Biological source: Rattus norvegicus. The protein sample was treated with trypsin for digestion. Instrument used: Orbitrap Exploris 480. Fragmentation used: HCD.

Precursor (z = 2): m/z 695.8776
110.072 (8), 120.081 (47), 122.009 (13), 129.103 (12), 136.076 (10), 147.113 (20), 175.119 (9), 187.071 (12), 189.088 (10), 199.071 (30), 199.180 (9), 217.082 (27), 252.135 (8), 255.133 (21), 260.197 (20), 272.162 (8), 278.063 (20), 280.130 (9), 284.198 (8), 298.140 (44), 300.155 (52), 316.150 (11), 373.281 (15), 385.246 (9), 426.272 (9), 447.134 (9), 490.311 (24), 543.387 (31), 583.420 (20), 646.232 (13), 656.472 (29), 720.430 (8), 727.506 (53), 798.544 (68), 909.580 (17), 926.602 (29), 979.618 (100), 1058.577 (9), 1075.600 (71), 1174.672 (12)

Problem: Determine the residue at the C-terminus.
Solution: Lysine, symbol K.

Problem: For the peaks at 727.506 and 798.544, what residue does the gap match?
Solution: Observed difference: 71.038. Matching residue: alanine (A). Residue mass: 71.037.

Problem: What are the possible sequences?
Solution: ESVC[Methylthio]QAALGLILK [99%]

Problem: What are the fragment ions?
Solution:
129.103 → y(1)-H2O
147.113 → y(1)
189.088 → a(2)
199.071 → b(2)-H2O
217.082 → b(2)
260.197 → y(2)
278.063 → int. C[Methylthio]Q
284.198 → int. LGL
298.140 → b(3)-H2O
316.150 → b(3)
373.281 → y(3)
447.134 → b(4)-H2O
543.387 → y(5)
646.232 → b(6)-H2O
656.472 → y(6)
727.506 → y(7)
798.544 → y(8)
909.580 → y(9)-NH3
926.602 → y(9)
1058.577 → y(10)-NH3
1075.600 → y(10)
1174.672 → y(11)